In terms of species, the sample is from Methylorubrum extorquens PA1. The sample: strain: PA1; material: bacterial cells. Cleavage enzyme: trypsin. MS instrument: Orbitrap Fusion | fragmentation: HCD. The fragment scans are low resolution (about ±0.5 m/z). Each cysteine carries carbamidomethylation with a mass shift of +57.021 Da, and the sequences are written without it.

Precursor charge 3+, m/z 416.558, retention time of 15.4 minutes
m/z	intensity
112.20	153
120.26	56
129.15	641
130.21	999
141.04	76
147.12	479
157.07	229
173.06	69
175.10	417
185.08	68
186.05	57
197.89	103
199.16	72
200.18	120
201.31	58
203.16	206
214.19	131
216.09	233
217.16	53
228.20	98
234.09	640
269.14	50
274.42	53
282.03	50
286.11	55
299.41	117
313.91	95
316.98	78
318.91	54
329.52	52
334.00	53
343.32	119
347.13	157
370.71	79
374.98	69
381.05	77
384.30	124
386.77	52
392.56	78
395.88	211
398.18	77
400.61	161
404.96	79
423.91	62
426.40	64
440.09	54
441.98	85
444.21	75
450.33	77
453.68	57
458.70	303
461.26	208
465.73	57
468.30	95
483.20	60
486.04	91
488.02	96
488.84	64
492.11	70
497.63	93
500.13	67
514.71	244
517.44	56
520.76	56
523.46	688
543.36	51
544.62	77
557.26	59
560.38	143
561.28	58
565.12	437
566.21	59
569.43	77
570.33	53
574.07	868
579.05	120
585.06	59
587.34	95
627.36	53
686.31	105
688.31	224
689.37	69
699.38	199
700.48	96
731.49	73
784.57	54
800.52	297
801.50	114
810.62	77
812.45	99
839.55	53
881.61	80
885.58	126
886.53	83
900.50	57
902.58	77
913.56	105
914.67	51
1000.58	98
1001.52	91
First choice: TTERAEVNLSK (prob. 0.99)
Mods: none
Calculated monoisotopic mass: 1246.6517 Da
Backbone bonds with an ion: 8 of 10
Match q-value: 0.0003
Observed mass: 1246.652 Da
Stretches of unproven order: R4-E6
Peak assignments: 147.12 (y1); 234.09 (y2); 347.13 (y3); 461.26 (y4); 560.38 (y5); 458.70 (y8(2+)); 523.46 (y9(2+)); 574.07 (y10(2+)); 203.16 (b2); 688.31 (b6); 129.15 (y1-18); 216.09 (y2-18); 444.21 (y4-17); 185.08 (b2-18); 175.10 (a2); 561.28 (y5 13C)